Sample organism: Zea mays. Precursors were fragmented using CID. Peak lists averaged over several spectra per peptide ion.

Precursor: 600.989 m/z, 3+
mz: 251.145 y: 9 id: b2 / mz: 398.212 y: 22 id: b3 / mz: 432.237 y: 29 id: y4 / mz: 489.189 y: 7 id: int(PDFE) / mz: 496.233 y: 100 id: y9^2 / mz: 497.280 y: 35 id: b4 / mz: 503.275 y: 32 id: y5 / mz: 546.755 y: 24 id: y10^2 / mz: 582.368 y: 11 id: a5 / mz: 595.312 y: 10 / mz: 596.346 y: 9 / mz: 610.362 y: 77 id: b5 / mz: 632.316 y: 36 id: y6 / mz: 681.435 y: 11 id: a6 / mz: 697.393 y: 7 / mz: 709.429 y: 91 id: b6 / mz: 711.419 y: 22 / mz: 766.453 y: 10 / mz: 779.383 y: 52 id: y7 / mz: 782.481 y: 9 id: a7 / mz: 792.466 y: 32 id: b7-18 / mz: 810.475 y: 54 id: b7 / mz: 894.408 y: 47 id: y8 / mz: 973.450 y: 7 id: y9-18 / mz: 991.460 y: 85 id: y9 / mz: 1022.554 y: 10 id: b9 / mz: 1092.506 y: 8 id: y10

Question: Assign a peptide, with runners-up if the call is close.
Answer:
#1 LHFVLVTPDFEAPTSK, probability 99%